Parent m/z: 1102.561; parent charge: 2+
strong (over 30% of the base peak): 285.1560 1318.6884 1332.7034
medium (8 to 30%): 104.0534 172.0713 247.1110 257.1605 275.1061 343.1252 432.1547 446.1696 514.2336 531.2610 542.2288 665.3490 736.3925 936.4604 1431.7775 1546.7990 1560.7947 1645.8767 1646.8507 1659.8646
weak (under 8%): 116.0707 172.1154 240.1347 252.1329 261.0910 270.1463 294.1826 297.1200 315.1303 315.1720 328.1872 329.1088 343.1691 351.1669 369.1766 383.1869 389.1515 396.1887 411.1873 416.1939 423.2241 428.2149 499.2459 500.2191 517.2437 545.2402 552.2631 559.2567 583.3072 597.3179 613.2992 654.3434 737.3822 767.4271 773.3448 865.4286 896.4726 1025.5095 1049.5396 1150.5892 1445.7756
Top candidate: ME(+14.02)NGIVDLPATLAEALEEFK
ID confidence: probable, 90%
Modifications: methylation on E2
Chemical formula: C98H158N22O33S
Explained intensity: 64%
From protein: Glutamine synthetase (glnA, P12425)
Location: 381-400
Order not fixed by the main ion series: M1-E2, P9-A10, F19-K20
Identified fragments: 1318.6884 y12, 285.1560 int. NGI, 1546.7990 y14, 446.1696 b4, 275.1061 b2, 531.2610 a5, 1431.7775 y13, 1645.8767 y15, 665.3490 y5, 247.1110 a2, 736.3925 y6, 172.0713 int. NG, 104.0534 imm. M, 936.4604 y8, 542.2288 b5-NH3, 552.2631 y4, 559.2567 b5, 389.1515 b3, 315.1303 int. E(+14.02)NG, 294.1826 y2, 865.4286 y7, 583.3072 int. PATLAE, 428.2149 int. E(+14.02)NGI, 773.3448 b7, 328.1872 int. IVD, 270.1463 int. PAT, 423.2241 y3, 1049.5396 y9, 1150.5892 y10, 297.1200 int. E(+14.02)NG-H2O, 252.1329 int. PAT-H2O

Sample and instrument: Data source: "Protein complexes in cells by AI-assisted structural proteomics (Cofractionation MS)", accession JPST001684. Source organism: Bacillus subtilis subsp. subtilis str. 168. Peptides were generated by digestion with trypsin. Analysis was carried out on Q Exactive.